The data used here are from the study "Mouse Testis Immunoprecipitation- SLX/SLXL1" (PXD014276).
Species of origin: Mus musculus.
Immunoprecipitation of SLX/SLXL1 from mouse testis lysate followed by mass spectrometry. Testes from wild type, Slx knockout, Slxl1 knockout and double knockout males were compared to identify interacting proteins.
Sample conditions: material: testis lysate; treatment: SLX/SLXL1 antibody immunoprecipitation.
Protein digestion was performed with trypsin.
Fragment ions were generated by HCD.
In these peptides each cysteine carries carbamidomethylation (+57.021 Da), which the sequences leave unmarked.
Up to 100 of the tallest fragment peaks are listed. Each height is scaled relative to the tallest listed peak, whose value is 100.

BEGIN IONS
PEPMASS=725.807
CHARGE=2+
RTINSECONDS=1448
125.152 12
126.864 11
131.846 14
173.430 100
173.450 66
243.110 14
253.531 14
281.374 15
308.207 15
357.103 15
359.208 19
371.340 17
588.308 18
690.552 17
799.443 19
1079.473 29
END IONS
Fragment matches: [(359.208, "y3 +PSR"), (588.308, "y5 +QT"), (1079.473, "y10"), (243.110, "b2 +NQ")]
Potential peptides:
* NQESSSDDQTPSR, probability 0.90
Formula: C54H87N19O28
Calculated monoisotopic mass: 1449.5968 Da
Bond coverage: 4 of 12
Species: Mus musculus